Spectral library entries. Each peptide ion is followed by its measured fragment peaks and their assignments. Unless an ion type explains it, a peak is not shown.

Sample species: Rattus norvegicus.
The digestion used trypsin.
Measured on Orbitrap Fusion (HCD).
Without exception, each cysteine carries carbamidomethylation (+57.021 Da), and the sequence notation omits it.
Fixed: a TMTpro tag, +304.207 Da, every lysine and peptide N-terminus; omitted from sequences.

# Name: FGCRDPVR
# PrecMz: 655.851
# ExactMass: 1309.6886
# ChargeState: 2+
m/z        height     Ion
--------------------------------
157.108    17         y1-H2O
158.092    30         y1-NH3
169.134    39         internal PV-CO
175.119    330        y1
197.128    38         internal PV
257.161    22         y2-NH3
305.214    27         whole tag
353.229    53         y3-H2O
354.213    84         y3-NH3
371.240    1000       y3
413.221    11         b4++
424.288    17         a1
452.283    41         b1
469.240    26         y4-NH3
470.735    57         b5++
486.267    34         y4
509.303    16         b2
646.845    19         precursor-H2O++
647.338    232        precursor-NH3++
669.335    14         b3
808.409    19         b4-NH3
825.435    45         b4
923.436    103        b5-NH3
940.462    449        b5
END
P(correct): 0.99

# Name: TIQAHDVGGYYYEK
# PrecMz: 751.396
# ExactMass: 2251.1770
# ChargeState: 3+
m/z        height     Ion
--------------------------------
136.076    98         imm Y
181.108    69         internal AH-CO
209.104    33         internal AH
253.093    187        internal HD
305.214    310        whole tag
324.130    92         internal AHD
329.145    30         internal DVGG
406.262    134        b1
428.254    148        b5++
451.320    542        y1
477.257    32         b6-NH3++
485.767    1000       b6++
501.336    34         b2-H2O
519.346    210        b2
535.301    115        b7++
563.813    91         b8++
580.362    282        y2
583.318    41         b9-H2O++
592.323    161        b9++
619.414    34         a3
647.404    347        b3
673.853    41         b10++
690.447    51         a4
718.442    447        b4
743.426    170        y3
767.878    29         y10++
906.490    127        y4
1183.592   40         y7
1184.605   47         y7 13C
END
P(correct): 0.99

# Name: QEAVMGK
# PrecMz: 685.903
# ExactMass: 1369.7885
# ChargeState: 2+
m/z        height     Ion
--------------------------------
305.214    491        whole tag
405.278    242        a1
433.273    762        b1
451.320    487        y1
491.315    101        y2-NH3
508.341    769        y2
534.320    137        a2
562.315    649        b2
605.357    317        a3
616.325    29         b3-NH3
633.352    1000       b3
639.381    832        y3
676.900    68         precursor-H2O++
704.426    192        a4
732.420    955        b4
738.450    305        y4
809.487    275        y5
835.466    28         a5
863.461    448        b5
920.485    118        b6
938.529    280        y6
END
P(correct): 0.99

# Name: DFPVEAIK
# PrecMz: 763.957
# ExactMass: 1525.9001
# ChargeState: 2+
m/z        height     Ion
--------------------------------
120.081    16         imm F
169.134    31         internal PV-CO
197.129    40         internal PV
217.133    16         internal FP-CO
245.129    25         internal FP
305.214    195        whole tag
326.171    66         internal PVE
344.197    14         internal FPV
397.208    122        internal PVEA
420.241    1000       b1
434.294    11         y1-NH3
451.320    610        y1
473.240    29         internal FPVE
510.292    32         internal PVEAI
539.315    203        a2
564.404    219        y2
567.310    407        b2
635.441    270        y3
664.362    85         b3
746.473    28         y4-H2O
754.954    14         precursor-H2O++
755.453    17         precursor-H2O++ 13C
863.552    46         y5
864.478    47         a5
892.474    275        b5
935.515    30         a6
942.593    15         y6-H2O
960.605    270        y6
963.511    262        b6
1048.599   24         a7
1076.595   150        b7
1089.663   14         y7-H2O
1107.674   164        y7
END
P(correct): 0.99